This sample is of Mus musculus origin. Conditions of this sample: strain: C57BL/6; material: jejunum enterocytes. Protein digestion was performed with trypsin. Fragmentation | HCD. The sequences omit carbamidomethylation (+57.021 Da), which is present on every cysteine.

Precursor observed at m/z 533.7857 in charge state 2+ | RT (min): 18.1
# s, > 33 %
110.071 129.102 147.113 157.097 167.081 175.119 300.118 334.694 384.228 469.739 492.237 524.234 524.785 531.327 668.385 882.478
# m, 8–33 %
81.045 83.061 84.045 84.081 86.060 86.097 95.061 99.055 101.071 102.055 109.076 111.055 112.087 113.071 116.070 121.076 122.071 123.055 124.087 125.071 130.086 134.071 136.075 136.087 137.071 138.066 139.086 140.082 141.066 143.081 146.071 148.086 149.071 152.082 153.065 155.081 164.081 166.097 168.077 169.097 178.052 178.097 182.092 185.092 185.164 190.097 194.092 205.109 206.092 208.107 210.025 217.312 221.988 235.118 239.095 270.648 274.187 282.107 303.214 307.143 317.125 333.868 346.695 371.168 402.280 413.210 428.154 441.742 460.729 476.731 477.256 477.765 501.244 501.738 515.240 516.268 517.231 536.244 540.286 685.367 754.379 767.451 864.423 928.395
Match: [Acetyl]-AADVHEVRK - 0.85; anything else - 0.15
PTMs: acetylation on the N-terminus; Elemental formula: C45H75N15O15; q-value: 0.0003; Source protein: Pyruvate kinase PKM (Pkm, P52480); Organism: Mus musculus; Measured neutral mass: 1065.557 Da; Order not shown by the fragments: none
Marked peaks:
| m/z | ion |
|---|---|
| 147.113 | y_1 +K |
| 303.214 | y_2 +R |
| 402.280 | y_3 +V |
| 531.327 | y_4 +E |
| 668.385 | y_5 +H |
| 334.694 | y_5^2 |
| 767.451 | y_6 +V |
| 384.228 | y_6^2 |
| 882.478 | y_7 +D |
| 441.742 | y_7^2 |
| 477.256 | y_8^2 +A |
| 185.092 | b_2 +[Acetyl]-AA |
| 300.118 | b_3 +D |
| 536.244 | b_5 +VH |
| 460.729 | b_8^2 +EVR |
| 129.102 | y_1-H2O |
| 130.086 | y_1-NH3 |
| 167.081 | b_2-H2O |
| 282.107 | b_3-H2O |
| 86.060 | a_1 |
| 157.097 | a_2 |
| 524.785 | precursor-H2O^2 |
| 84.045 | imm(E-H2O) |
| 84.081 | imm(K-NH3) |
| 102.055 | imm(E) |
| 110.071 | imm(H) |
| 112.087 | imm(R-NH3) |